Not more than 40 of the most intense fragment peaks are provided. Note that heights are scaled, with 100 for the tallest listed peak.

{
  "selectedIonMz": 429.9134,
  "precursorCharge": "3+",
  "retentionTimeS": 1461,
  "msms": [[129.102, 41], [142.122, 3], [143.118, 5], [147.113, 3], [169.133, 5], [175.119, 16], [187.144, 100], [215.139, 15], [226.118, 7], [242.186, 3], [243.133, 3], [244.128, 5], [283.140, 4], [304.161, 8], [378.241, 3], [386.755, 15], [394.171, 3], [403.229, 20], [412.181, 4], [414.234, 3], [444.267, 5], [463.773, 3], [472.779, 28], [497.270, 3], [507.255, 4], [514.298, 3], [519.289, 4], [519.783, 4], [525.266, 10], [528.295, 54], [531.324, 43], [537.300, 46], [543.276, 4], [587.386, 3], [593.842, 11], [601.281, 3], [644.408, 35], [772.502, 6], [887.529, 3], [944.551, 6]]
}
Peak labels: y1+ +R (175.12), y2+ +E (304.16), y3+ +V (403.23), y4+ +K (531.32), y5+ +L (644.41), y6+ +K (772.50), y6++ (386.76), y7+ +D (887.53), y7++ (444.27), y8+ +G (944.55), y8++ (472.78), y9++ +E (537.30), y10++ +L (593.84), b2+ +TL (215.14), y4-NH3+ (514.30), y6-NH3++ (378.24), y8-H2O++ (463.77), y9-H2O++ (528.30), a2+ (187.14), int KL (242.19), int LE (243.13), int DK (244.13), int GDKL (414.23)
Rank 1: TLEGDKLKVER - 99%
Precursor error: -0.8 ppm
Bonds covered: 10 of 10
Measured neutral mass: 1286.718 Da
Residues whose order the peaks leave open: none

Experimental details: Sample organism: Homo sapiens. Fragmentation method: HCD.